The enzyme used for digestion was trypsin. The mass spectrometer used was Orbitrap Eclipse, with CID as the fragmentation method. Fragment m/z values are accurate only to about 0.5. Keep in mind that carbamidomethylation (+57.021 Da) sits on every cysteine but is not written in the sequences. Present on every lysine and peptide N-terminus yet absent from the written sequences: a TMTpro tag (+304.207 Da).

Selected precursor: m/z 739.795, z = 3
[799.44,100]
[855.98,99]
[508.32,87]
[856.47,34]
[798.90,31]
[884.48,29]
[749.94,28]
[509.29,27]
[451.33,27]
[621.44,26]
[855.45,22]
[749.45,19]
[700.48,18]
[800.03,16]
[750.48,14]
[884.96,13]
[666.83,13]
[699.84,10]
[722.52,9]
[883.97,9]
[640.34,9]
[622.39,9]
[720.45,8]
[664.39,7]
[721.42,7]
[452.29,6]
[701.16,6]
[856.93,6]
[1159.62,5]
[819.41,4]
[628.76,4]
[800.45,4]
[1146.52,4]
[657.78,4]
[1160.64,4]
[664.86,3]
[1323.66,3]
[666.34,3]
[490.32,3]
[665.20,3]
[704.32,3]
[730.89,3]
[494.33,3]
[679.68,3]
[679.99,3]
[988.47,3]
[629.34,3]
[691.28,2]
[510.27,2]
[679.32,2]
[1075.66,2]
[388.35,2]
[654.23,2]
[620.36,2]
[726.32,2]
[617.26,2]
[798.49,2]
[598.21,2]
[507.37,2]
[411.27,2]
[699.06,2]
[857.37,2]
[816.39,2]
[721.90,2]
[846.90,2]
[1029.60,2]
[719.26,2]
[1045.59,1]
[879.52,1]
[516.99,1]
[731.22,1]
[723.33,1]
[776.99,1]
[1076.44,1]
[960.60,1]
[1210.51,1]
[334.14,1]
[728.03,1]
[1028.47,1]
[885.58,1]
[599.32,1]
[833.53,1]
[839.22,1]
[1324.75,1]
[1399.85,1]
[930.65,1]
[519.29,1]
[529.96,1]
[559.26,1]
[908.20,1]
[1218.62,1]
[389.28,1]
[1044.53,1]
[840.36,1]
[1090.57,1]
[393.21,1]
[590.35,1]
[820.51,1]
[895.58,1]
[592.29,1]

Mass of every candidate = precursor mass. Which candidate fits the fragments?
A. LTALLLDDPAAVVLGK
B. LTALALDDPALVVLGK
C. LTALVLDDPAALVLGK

A.

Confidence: high
Peak labels:
ion	m/z
b13^2	799.44
b14^2	855.98
y2	508.32
b15^2	884.48
b12^2	749.94
y2 isotope	509.29
y1	451.33
y3	621.44
b11^2	699.84
y3 isotope	622.39
y4	720.45
b10^2	664.39
y1 isotope	452.29
b8	1159.62
y5	819.41
b8 isotope	1160.64
y2-H2O	490.32
y5 isotope	820.51